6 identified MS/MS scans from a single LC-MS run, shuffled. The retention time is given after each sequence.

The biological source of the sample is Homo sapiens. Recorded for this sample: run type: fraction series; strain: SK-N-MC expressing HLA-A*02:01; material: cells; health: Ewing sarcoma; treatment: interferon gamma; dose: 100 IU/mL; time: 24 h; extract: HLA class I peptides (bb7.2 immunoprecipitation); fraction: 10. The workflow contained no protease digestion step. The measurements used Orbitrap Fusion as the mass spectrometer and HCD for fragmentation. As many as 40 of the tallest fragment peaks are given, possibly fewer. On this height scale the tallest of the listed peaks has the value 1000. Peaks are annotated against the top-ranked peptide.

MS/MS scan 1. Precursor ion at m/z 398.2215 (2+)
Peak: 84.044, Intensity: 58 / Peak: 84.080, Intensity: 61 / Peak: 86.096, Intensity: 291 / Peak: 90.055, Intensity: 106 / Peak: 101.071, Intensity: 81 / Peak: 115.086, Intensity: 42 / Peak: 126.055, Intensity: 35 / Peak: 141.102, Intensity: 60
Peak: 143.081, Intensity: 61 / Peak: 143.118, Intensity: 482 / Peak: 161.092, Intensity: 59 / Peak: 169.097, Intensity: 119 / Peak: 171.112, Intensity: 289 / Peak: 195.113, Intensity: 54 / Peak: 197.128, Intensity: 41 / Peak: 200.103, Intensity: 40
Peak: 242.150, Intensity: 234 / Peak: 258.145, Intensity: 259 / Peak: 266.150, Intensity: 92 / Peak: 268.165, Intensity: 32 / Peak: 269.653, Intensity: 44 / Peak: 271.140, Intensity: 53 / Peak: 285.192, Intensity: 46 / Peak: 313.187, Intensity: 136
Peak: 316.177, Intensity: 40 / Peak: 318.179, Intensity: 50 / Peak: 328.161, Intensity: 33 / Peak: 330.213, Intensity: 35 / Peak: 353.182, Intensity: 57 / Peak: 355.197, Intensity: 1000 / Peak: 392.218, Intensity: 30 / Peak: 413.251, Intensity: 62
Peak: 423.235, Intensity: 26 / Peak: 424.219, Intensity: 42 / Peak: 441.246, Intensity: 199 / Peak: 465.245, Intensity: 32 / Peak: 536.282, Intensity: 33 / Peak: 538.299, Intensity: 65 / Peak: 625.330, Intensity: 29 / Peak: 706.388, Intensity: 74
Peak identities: imm Q-17 84.044 | imm L/I 86.096 | y1 90.055 | imm Q 101.071 | PA-28 internal 141.102 | y2-18 143.081 | a2 143.118 | y2 161.092 | PA internal 169.097 | b2 171.112 | PP internal 195.113 | AQ internal 200.103 | b3 242.150 | y3 258.145 | PPA internal 266.150 | AAQ internal 271.140 | a4 285.192 | b4 313.187 | y4 355.197 | a5 413.251 | b5-18 423.235 | b5-17 424.219 | b5 441.246 | b6 538.299 | y7 625.330 | b8 706.388
Rank 1: GLAAQPPAA
ID confidence: 0.99
Alternatives: none
Recorded at 40.4 min

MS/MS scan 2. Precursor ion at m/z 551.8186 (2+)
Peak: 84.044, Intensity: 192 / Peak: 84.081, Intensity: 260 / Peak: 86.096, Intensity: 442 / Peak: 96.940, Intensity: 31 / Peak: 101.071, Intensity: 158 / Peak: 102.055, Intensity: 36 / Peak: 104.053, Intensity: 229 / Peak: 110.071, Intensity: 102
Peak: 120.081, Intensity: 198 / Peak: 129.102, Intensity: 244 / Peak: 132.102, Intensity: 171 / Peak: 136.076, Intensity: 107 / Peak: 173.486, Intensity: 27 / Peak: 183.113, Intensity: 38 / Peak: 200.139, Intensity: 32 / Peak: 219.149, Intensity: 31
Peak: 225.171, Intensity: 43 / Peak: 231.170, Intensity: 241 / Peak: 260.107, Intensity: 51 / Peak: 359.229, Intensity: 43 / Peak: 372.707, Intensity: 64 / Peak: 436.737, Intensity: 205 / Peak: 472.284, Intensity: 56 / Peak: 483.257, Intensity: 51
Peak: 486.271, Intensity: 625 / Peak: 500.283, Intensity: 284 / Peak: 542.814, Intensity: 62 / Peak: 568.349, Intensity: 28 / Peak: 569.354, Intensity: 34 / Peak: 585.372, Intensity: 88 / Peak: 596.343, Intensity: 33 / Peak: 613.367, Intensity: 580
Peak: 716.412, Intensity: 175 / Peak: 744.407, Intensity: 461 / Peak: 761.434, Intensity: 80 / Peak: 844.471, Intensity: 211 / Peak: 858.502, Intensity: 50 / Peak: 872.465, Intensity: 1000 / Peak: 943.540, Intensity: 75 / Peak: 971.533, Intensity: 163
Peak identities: imm E-18 84.044 | imm L/I 86.096 | imm Q 101.071 | imm E 102.055 | imm M 104.053 | y1 132.102 | y2 231.170 | MQ internal 260.107 | y3 359.229 | b6(2+) 372.707 | b7(2+) 436.737 | a4 472.284 | b4-17 483.257 | b8(2+) 486.271 | b4 500.283 | parent-18(2+) 542.814 | a5 585.372 | b5-17 596.343 | b5 613.367 | a6 716.412 | b6 744.407 | a7 844.471 | b7 872.465 | a8 943.540 | b8 971.533
Rank 1: RITELMQVL
ID confidence: 0.99
Alternatives: none
Recorded at 81.4 min

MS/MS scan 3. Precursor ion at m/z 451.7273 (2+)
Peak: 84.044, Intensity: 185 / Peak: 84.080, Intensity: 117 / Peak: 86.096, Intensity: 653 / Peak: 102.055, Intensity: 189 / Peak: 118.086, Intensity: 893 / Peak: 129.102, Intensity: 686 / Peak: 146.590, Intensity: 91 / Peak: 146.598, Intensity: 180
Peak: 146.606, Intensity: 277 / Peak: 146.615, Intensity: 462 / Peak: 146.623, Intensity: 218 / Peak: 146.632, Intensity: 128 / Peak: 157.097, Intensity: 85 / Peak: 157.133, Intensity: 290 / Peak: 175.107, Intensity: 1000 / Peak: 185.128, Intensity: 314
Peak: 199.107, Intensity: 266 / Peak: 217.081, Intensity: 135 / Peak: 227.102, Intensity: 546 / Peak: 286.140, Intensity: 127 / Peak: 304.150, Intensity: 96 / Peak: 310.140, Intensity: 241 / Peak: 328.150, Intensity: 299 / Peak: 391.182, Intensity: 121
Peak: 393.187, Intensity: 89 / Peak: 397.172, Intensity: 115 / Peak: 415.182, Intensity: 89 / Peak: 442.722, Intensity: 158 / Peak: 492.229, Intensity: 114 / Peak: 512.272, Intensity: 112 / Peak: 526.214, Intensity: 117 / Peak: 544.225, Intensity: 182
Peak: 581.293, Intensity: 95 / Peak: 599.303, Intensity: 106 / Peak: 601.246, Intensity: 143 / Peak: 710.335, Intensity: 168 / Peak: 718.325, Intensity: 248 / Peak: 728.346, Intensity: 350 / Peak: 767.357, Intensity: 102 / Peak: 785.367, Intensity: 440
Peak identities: imm E-18 84.044 | imm L/I 86.096 | imm E 102.055 | y1 118.086 | y2-18 157.097 | a2 157.133 | y2 175.107 | b2 185.128 | PE-28 internal 199.107 | SE internal 217.081 | PE internal 227.102 | y3-18 286.140 | y3 304.150 | PET-18 internal 310.140 | PET internal 328.150 | y4 391.182 | PETS internal 415.182 | parent-18(2+) 442.722 | y5 492.229 | b5 512.272 | PETSE internal 544.225 | b6-18 581.293 | b6 599.303 | PETSEG internal 601.246 | b7-18 710.335 | y7 718.325 | b7 728.346 | b8-18 767.357 | b8 785.367
Rank 1: IAPETSEGV
ID confidence: 0.99
Alternatives: none
Recorded at 39.6 min

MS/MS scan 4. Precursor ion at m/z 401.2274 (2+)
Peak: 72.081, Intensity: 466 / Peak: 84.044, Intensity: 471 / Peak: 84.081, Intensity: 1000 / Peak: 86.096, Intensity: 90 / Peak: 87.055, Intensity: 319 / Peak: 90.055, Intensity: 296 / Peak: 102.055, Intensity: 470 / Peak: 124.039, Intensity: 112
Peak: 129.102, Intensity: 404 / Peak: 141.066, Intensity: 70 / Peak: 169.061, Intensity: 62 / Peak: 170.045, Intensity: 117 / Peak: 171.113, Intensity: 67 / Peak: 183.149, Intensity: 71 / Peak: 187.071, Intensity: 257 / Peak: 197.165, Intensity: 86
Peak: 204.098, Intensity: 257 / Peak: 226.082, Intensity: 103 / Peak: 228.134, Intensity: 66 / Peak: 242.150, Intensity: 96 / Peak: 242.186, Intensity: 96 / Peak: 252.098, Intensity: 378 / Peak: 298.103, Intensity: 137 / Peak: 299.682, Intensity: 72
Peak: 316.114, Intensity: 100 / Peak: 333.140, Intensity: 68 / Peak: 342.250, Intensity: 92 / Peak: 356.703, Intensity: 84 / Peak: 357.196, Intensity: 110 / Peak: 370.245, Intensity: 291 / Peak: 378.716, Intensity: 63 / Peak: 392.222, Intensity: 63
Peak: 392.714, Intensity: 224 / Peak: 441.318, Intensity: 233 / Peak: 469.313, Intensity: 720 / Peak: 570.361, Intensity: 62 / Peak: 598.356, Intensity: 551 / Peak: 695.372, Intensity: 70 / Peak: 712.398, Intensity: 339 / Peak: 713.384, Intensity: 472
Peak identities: imm V 72.081 | imm E-18 84.044 | imm K-17 84.081 | imm L/I 86.096 | imm N 87.055 | y1 90.055 | imm E 102.055 | LG internal 171.113 | y2-17 187.071 | y2 204.098 | GAV internal 228.134 | LGA internal 242.150 | b2 242.186 | b6(2+) 299.682 | y3-17 316.114 | y3 333.140 | a4 342.250 | b7(2+) 356.703 | b4 370.245 | parent-18(2+) 392.222 | parent-17(2+) 392.714 | a5 441.318 | b5 469.313 | a6 570.361 | b6 598.356 | b7-17 695.372 | b7 712.398
Rank 1: KLGAVENA
ID confidence: 0.99
Alternatives: none
Recorded at 26.5 min

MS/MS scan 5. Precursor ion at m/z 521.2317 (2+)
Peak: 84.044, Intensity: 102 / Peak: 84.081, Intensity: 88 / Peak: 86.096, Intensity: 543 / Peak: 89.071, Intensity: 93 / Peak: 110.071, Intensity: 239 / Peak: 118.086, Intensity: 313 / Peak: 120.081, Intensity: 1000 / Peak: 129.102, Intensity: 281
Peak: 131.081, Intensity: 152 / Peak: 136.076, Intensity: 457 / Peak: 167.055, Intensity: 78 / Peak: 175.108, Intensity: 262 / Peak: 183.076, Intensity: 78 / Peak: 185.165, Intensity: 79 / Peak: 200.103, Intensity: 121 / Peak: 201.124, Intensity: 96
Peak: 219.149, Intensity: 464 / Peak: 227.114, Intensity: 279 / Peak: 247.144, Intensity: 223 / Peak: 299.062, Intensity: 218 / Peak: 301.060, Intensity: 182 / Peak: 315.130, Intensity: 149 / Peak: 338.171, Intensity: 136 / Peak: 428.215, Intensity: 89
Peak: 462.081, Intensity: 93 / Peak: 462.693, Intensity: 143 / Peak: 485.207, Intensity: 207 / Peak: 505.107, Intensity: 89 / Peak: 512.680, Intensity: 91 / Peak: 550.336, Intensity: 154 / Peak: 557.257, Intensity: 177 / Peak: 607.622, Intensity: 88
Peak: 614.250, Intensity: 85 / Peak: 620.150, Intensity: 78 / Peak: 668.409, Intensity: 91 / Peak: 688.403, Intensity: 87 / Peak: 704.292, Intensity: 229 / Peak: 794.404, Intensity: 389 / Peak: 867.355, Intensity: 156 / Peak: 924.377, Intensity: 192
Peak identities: imm E-18 84.044 | imm L/I 86.096 | y1 118.086 | imm Y 136.076 | y2 175.108 | b2-17 183.076 | b2 200.103 | b3 315.130 | y3 338.171 | b4 428.215 | y4 485.207 | b5 557.257 | y5 614.250 | b6 704.292 | b7 867.355 | b8 924.377
Rank 1: AQDLEM[Oxidation]YGV
ID confidence: 0.99
Alternatives: none
Recorded at 63.2 min

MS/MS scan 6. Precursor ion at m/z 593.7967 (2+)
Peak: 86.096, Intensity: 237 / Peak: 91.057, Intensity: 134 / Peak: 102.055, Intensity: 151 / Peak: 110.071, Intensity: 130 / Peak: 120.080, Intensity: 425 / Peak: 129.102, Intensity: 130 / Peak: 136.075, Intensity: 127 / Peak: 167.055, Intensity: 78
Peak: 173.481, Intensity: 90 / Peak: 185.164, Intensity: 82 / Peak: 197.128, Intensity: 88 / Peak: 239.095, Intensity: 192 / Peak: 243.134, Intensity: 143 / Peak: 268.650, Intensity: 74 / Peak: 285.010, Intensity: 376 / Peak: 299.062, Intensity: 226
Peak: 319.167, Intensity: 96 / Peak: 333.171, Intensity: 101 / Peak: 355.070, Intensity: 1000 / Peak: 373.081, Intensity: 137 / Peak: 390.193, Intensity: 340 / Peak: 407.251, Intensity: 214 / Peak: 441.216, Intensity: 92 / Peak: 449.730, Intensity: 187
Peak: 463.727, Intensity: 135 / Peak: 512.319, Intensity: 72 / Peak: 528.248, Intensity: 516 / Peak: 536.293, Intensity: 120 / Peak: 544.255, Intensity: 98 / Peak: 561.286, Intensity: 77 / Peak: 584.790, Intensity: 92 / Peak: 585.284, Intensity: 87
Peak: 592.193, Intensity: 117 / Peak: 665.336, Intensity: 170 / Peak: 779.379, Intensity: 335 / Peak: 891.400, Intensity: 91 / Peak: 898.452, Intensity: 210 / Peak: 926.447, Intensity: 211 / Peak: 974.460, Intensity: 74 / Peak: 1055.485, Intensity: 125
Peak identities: imm L/I 86.096 | imm E 102.055 | imm H 110.071 | imm F 120.080 | y2-18 243.134 | b4(2+) 268.650 | b5(2+) 333.171 | b6(2+) 390.193 | b3 407.251 | b7(2+) 463.727 | b8(2+) 528.248 | b4 536.293 | parent-18(2+) 584.790 | parent-17(2+) 585.284 | b5 665.336 | b6 779.379 | a7 898.452 | b7 926.447 | b8 1055.485
Rank 1: RLHEENFEI
ID confidence: 0.99
Alternatives: none
Recorded at 48.8 min